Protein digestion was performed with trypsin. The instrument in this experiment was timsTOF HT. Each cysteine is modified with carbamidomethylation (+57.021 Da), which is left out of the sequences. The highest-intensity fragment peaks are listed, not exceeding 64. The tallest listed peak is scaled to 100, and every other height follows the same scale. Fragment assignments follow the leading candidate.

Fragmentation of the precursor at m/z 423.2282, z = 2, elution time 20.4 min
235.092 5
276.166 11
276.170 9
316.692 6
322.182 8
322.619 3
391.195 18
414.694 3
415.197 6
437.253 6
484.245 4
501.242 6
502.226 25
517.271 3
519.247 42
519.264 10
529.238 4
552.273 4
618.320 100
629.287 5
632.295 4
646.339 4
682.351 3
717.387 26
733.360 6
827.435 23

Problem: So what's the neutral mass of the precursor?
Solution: 844.442 Da [(m/z − 1.00728) × 2].

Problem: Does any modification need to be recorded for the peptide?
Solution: Nope.

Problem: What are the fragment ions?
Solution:
  276.166 y2
  391.195 y3
  437.253 b4-H2O
  501.242 y4-H2O
  502.226 y4-NH3
  519.247 y4
  552.273 b5-H2O
  618.320 y5
  717.387 y6

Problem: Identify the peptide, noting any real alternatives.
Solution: QVVQDTR, 0.99

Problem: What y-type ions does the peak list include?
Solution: y2, y3, y4, y5 and y6.

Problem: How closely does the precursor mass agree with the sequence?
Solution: From the calculated m/z, 423.2274, an error of +1.9 ppm follows.